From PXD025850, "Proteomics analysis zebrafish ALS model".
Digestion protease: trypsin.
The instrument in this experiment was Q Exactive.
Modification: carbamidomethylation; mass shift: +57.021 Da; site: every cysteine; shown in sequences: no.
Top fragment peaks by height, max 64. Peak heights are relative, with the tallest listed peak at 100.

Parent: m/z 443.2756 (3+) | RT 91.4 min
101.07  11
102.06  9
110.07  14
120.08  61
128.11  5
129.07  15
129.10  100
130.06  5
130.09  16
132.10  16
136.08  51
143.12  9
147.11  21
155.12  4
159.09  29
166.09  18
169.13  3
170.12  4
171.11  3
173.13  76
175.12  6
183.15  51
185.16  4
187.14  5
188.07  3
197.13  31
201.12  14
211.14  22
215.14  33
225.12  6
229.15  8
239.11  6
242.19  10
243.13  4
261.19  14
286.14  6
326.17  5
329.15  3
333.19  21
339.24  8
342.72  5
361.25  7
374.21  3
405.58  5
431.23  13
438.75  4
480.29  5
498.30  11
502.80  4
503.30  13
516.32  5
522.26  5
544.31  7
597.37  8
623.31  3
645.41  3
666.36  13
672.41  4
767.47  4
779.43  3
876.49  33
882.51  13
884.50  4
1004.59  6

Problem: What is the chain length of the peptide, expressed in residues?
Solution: Residue count: 11.

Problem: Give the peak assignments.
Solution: y1 147.11, y2 333.19, y4 503.30, y5 666.36, y7 876.49, y7^2 438.75, y8 1004.59, y8^2 502.80, y10^3 405.58, b2 211.14, y1-H2O 129.10, y1-NH3 130.09, a2 183.15, internal PLK 339.24, internal PIY 374.21, internal PIYG 431.23, internal PIYGI 544.31, immonium Y 136.08, immonium W 159.09

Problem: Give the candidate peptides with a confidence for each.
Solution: {"IPLKPIYGIWK": "confident"}